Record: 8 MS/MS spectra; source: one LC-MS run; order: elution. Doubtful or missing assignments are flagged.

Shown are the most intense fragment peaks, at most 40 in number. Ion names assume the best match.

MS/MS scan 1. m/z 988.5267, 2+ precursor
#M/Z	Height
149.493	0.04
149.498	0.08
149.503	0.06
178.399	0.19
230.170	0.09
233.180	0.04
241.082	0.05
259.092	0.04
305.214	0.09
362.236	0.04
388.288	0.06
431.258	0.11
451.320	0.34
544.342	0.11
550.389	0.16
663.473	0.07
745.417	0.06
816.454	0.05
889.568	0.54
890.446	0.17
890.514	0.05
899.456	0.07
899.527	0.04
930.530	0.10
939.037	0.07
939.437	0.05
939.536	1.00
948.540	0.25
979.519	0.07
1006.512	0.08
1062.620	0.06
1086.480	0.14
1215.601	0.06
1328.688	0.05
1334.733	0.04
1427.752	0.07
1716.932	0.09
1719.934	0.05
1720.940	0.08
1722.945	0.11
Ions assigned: 939.536 precursor-H3PO4(2+)+i | 889.568 y5 | 451.320 y1 | 550.389 y2 | 1086.480 b8 | 431.258 b2-H3PO4 | 544.342 b3-H3PO4 | 305.214 whole tag | 663.473 y3 | 939.037 precursor-H3PO4(2+) | 979.519 precursor-NH3(2+) | 745.417 b5-H3PO4 | 816.454 b6-H3PO4 | 362.236 b1
Assignment: [TMTpro]-GS[Phospho]LSNAGDPEIVK[TMTpro] picked at isotope +1
Confidence in the match: highly likely, 90%
Also possible: [TMTpro]-GSLS[Phospho]NAGDPEIVK[TMTpro] picked at isotope +1 - less likely, 5%
Protein match: Nardilysin (NRDC, O43847)
Location: 93-105
Residues the ladder does not order: S2-D8, P9-E10

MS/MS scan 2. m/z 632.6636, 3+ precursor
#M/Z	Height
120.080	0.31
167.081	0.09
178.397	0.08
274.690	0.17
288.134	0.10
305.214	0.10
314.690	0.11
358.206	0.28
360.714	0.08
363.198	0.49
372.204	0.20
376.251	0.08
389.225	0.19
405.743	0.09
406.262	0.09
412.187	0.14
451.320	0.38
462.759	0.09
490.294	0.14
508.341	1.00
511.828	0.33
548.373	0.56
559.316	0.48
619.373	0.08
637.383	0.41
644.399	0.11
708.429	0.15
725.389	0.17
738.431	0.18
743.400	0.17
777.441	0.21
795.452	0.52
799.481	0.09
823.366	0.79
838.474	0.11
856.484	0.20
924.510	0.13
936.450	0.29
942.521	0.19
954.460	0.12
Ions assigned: 508.341 y2 | 823.366 b5-H2O | 795.452 y5 | 559.316 b3-H3PO4 | 637.383 y3 | 451.320 y1 | 120.080 Imm-F | 936.450 b6-H2O | 777.441 y5-H2O | 856.484 b6-H3PO4 | 389.225 y5-H2O(2+) | 942.521 y6 | 738.431 y4 | 743.400 b5-H3PO4 | 490.294 b2 | 924.510 y6-H2O | 954.460 b6 | 305.214 whole tag | 462.759 y6-H2O(2+) | 619.373 y3-H2O | 360.714 y4-H2O(2+) | 376.251 b1
Assignment: [TMTpro]-ANS[Phospho]PSLFGTEGK[TMTpro]
Confidence in the match: almost certain, 99%
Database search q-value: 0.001
Protein match: SH3 domain-containing kinase-binding protein 1 (SH3KBP1, Q96B97)
Location: 585-596
Residues the ladder does not order: S3-L6

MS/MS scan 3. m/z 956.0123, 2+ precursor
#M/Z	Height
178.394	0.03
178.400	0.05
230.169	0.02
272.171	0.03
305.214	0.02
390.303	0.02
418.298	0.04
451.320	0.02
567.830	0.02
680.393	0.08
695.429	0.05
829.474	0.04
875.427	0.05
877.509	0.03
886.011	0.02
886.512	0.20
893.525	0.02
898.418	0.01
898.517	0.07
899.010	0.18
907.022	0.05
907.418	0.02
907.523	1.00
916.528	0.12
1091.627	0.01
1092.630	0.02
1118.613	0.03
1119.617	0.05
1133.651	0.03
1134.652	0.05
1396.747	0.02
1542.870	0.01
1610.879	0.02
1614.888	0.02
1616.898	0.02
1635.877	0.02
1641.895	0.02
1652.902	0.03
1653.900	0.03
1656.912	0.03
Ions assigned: 680.393 b3 | 695.429 y6 | 907.022 precursor-H3PO4(2+) | 418.298 b1 | 272.171 y2 | 1118.613 b7-H3PO4 | 1133.651 y10-H3PO4 | 305.214 whole tag | 390.303 a1
Assignment: [TMTpro]-LFDQQLS[Phospho]PGLRPR
Confidence in the match: more likely than not, 75%

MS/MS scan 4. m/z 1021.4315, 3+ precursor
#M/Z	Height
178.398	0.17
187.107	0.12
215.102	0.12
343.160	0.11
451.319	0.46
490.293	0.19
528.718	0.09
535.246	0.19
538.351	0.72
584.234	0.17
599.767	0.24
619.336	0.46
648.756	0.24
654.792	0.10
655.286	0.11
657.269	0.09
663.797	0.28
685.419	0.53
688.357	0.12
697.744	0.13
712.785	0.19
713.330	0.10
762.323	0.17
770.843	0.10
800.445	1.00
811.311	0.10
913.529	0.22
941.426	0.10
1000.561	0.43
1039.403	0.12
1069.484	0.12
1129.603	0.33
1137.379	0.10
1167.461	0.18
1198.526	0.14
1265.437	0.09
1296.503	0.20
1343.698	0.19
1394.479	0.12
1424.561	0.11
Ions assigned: 800.445 y4 | 538.351 y2 | 685.419 y3 | 619.336 b3 | 451.319 y1 | 1000.561 y6 | 1129.603 y7 | 913.529 y5 | 1343.698 y9 | 490.293 b2 | 215.102 int(VD) | 688.357 b4-H3PO4 | 187.107 int(VD-CO) | 1394.479 b9-H3PO4 | 343.160 int(QVD) | 1137.379 b7-H3PO4 | 1265.437 b8-H3PO4
Assignment: [TMTpro]-GQES[Phospho]S[Phospho]S[Phospho]DQEQVDVESIDFSK[TMTpro]
Confidence in the match: almost certain, 98%
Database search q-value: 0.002
Protein match: Chromosome alignment-maintaining phosphoprotein 1 (CHAMP1, Q96JM3)
Location: 648-667
Residues the ladder does not order: G1-Q2, S4-V11, D12-V13

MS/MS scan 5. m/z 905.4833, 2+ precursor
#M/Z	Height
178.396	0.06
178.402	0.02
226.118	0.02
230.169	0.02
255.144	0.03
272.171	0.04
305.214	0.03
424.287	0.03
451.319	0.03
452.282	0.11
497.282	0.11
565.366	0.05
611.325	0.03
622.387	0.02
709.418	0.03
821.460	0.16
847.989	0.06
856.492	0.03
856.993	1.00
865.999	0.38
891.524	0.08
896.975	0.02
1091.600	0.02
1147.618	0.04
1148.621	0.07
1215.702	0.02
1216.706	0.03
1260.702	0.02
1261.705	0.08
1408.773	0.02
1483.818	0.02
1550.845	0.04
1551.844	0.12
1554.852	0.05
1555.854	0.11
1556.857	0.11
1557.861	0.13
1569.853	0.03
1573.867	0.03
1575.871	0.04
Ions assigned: 821.460 y7 | 497.282 y4 | 452.282 b1 | 891.524 b6-H3PO4 | 565.366 b2 | 272.171 y2 | 1147.618 y11-H3PO4 | 255.144 y2-NH3 | 424.287 a1 | 611.325 y5 | 709.418 b4 | 305.214 whole tag | 856.492 precursor-H3PO4(2+) | 622.387 b3 | 1260.702 y12-H3PO4 | 896.975 precursor-NH3(2+) | 1215.702 b9-H3PO4
Assignment: [TMTpro]-FIGSIS[Phospho]PLNPQPR
Confidence in the match: almost certain, 99%
Protein match: Microtubule organization protein AKNA (AKNA, Q7Z591)
Location: 311-323
Residues the ladder does not order: I5-S6, P7-L8, P10-Q11, P12-R13

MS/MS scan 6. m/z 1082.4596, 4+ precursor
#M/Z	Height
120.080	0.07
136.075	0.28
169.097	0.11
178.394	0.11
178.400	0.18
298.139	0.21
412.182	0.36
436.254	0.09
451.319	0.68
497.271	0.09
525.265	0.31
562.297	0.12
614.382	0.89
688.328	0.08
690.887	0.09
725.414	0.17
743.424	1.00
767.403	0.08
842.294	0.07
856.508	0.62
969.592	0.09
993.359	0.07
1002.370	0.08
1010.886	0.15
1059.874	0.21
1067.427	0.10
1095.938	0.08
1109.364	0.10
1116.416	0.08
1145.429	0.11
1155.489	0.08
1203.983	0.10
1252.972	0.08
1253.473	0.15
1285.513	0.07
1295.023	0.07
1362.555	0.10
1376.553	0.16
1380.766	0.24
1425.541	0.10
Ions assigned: 743.424 y3 | 614.382 y2 | 451.319 y1 | 856.508 y4 | 412.182 int(PAEN) | 525.265 int(PAENL) | 136.075 Imm-Y | 1380.766 y9 | 298.139 int(PAE) | 1059.874 b16-H3PO4(2+) | 725.414 y3-H2O | 562.297 b3-H3PO4 | 169.097 int(PA) | 436.254 b1 | 690.887 y9(2+) | 969.592 y5 | 1116.416 b17-H3PO4(2+) | 1002.370 b15-H3PO4(2+) | 120.080 Imm-F
Assignment: [TMTpro]-MGS[Phospho]GDS[Phospho]SRSC[Carbamidomethyl]ETS[Phospho]SQDLGFSYYPAENLIEYK[TMTpro]
Confidence in the match: less likely, 15%
Also possible: [TMTpro]-MGS[Phospho]GDS[Phospho]SRSC[Carbamidomethyl]ETSS[Phospho]QDLGFSYYPAENLIEYK[TMTpro] - less likely, 10%; [TMTpro]-MGS[Phospho]GDS[Phospho]SRS[Phospho]C[Carbamidomethyl]ETSSQDLGFSYYPAENLIEYK[TMTpro] - less likely, 10%; [TMTpro]-MGS[Phospho]GDS[Phospho]S[Phospho]RSC[Carbamidomethyl]ETSSQDLGFSYYPAENLIEYK[TMTpro] - less likely, 10%

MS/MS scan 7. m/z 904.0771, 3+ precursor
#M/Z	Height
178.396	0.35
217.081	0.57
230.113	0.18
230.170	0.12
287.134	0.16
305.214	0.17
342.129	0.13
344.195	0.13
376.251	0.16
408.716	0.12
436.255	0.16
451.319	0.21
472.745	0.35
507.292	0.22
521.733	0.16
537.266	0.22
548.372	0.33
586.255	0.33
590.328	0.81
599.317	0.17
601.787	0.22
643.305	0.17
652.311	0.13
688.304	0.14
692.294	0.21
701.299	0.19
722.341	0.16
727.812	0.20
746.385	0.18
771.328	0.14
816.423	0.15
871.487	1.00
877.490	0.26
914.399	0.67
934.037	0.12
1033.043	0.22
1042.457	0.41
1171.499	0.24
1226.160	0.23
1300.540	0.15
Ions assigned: 590.328 b3-H3PO4 | 914.399 b5 | 217.081 y2-H2O | 1042.457 b6 | 1171.499 b7 | 507.292 b2 | 305.214 whole tag | 376.251 b1 | 287.134 int(TQG) | 1300.540 b8 | 816.423 b5-H3PO4 | 688.304 b3
Assignment: [TMTpro]-AMT[Phospho]PEQEETASLLSSVTQGMES
Confidence in the match: highly likely, 90%
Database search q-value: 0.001
Protein match: Rab GTPase-binding effector protein 1 (RABEP1, Q15276)
Location: 478-499
Residues the ladder does not order: P4-E5, T9-S22

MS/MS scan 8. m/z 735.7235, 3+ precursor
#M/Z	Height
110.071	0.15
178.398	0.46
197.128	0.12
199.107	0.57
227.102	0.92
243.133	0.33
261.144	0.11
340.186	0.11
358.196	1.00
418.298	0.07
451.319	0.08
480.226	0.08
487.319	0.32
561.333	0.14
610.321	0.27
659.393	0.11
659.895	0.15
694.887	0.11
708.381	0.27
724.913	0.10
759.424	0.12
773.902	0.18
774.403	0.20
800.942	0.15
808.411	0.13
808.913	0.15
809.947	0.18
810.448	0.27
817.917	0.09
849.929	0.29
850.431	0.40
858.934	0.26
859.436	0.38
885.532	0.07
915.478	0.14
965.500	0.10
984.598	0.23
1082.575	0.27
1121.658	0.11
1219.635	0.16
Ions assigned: 358.196 y3 | 227.102 int(PE) | 199.107 int(PT) | 859.436 b13-H2O(2+)+i | 243.133 y2-H2O | 487.319 b2-H3PO4 | 610.321 b8(2+) | 1082.575 b7 | 708.381 b10(2+) | 858.934 b13-H2O(2+) | 984.598 b7-H3PO4 | 774.403 b11(2+)+i | 773.902 b11(2+) | 1219.635 b8 | 110.071 Imm-H | 808.913 b12-H2O(2+)+i | 659.895 b10-H3PO4(2+)+i | 915.478 b14-H2O(2+) | 561.333 b8-H3PO4(2+) | 808.411 b12-H2O(2+) | 197.128 int(PV) | 659.393 b10-H3PO4(2+) | 1121.658 b8-H3PO4 | 340.186 y3-H2O | 261.144 y2 | 965.500 b6-H2O | 724.913 b11-H3PO4(2+) | 885.532 b6-H3PO4 | 418.298 b1
Assignment: [TMTpro]-LS[Phospho]PTSLVHPVMSTLPEL
Confidence in the match: highly likely, 90%
Also possible: [TMTpro]-LSPT[Phospho]SLVHPVMSTLPEL - less likely, 5%
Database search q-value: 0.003
Protein match: LIM domain-containing protein 1 (LIMD1, Q9UGP4)
Location: 383-399
Residues the ladder does not order: S2-V7, P9-V10, S12-L14, E16-L17

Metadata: The sample was prepared from Homo sapiens. Experimental condition: extract: phosphopeptide enrichment (Fe-NTA). Cleaved with trypsin. The spectra come from Orbitrap Fusion Lumos, and fragmentation was by HCD.